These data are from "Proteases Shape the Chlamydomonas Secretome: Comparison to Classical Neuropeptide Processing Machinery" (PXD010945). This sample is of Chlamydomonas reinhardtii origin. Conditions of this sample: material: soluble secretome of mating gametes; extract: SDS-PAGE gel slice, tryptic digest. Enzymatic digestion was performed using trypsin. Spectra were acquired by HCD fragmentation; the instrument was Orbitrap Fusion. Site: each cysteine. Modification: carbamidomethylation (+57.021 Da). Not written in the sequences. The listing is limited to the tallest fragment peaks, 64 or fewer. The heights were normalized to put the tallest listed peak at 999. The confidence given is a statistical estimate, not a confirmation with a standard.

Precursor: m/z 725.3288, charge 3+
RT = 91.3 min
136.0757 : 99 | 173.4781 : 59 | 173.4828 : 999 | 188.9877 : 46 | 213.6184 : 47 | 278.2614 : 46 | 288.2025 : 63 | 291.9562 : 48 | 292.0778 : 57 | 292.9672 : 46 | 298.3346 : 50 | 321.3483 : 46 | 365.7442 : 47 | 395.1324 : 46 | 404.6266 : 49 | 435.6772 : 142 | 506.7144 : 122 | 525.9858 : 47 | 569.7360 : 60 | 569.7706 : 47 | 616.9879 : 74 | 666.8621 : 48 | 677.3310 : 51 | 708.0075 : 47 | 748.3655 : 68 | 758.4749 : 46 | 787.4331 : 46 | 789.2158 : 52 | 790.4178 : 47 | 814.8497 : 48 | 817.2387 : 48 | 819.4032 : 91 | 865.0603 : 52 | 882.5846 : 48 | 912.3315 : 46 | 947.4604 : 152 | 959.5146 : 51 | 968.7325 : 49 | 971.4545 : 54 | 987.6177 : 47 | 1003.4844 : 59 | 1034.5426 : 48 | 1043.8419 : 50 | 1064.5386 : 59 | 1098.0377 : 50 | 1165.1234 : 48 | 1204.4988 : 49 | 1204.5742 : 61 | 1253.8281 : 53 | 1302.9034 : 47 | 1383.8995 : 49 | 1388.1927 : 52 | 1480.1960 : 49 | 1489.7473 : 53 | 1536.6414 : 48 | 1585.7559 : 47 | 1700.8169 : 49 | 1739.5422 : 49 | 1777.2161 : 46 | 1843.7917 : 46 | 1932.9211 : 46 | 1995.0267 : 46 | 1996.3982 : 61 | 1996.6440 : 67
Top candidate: MCVSTYQAASGAGAAAMEELR
How sure: fairly confident, 90%
Alternatives: n/a
Modified residues: only the fixed ones
Formula: C88H144N26O32S3
Mass error: +2.0 ppm
Intensity explained: 13%
Backbone bonds with an ion: 6 of 20
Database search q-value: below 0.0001
Protein match: aspartate-semialdehyde dehydrogenase (CHLRE_09g389689v5, A8J173)
Protein positions: 185-205
Measured neutral mass: 2172.965 Da
Annotated peaks:
136.08 immonium Y
288.20 y2
292.08 b2
677.33 y5
748.37 y6
819.40 y7
947.46 y9